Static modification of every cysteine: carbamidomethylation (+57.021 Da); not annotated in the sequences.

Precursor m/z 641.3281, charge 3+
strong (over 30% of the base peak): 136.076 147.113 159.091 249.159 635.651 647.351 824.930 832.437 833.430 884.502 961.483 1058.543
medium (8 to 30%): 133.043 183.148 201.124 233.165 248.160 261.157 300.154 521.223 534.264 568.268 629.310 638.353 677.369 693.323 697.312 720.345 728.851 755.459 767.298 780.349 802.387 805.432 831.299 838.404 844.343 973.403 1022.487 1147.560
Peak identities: 647.351 (b5), 147.113 (y1), 833.430 (b6), 159.091 (immonium W), 961.483 (b7), 635.651 (precursor-NH3(3+)), 832.437 (y8), 638.353 (y6), 248.160 (y2), 728.851 (b12(2+)), 805.432 (a6), 1147.560 (b9), 693.323 (b11(2+)), 629.310 (y11-H2O(2+)), 802.387 (b13(2+)), 720.345 (b12-NH3(2+)), 534.264 (b4)
ID: TREFLWQEGHTAFATK, 90%
Modified residues: none
Formula: C88H128N24O25
Precursor mass error: +7.4 ppm
Backbone bonds with an ion: 12 of 15
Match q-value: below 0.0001
Protein's organism: Nasonia vitripennis
Observed mass: 1920.962 Da
Order not fixed by the main ion series: T1-F4

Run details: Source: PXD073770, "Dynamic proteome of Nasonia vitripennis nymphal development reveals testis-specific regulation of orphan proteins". The sample originates from Nasonia vitripennis. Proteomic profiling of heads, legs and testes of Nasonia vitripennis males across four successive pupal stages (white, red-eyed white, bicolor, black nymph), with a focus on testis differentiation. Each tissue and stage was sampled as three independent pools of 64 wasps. Digestion enzyme: trypsin. These spectra were measured on Q Exactive HF.